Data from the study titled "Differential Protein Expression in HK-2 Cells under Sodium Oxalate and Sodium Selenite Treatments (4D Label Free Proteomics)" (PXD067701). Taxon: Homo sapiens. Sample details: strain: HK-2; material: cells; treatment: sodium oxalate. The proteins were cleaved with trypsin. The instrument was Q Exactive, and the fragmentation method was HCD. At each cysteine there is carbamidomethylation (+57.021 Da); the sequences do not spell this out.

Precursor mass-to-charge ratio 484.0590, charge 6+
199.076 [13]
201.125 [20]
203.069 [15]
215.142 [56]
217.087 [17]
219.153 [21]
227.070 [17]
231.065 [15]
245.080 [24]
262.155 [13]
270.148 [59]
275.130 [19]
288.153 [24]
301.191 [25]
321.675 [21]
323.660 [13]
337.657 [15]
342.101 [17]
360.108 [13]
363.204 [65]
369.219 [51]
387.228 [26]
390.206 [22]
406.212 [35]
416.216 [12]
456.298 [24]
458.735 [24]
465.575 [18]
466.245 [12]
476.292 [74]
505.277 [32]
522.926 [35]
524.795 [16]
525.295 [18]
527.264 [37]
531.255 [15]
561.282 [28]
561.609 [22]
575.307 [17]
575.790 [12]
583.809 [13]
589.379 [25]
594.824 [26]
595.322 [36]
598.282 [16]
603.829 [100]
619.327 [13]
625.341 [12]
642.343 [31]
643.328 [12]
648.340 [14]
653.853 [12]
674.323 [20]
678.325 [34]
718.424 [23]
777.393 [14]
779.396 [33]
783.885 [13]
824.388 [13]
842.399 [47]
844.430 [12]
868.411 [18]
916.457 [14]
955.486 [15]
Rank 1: SVTVVEDDEDEDGDDLLHHHHVSGSR
ID confidence: 0.90
Elemental formula: C118H179N37O49; Theoretical neutral mass: 2898.2652 Da; Precursor mass error: +15.5 ppm; Share of listed intensity explained: 33%; Cleavages seen: 12 of 25; Protein match: Isoform C of Prelamin-A/C (LMNA, P02545-2); Organism: Homo sapiens; Neutral mass: 2898.310 Da; Residues whose order the peaks leave open: S1-T3, V5-D12, G13-D14, D15-L16, S23-G24, S25-R26
Interpreted peaks:
ion	m/z
y2	262.155
y4	406.212
y5	505.277
y6	642.343
y6++	321.675
y7	779.396
y7++	390.206
y8	916.457
y8++	458.735
y9++	527.264
y10++	583.809
y12+++	465.575
y14++	783.885
y14+++	522.926
b3	288.153
b4	387.228
b3-H2O	270.148
b4-H2O	369.219
internal EDD	360.108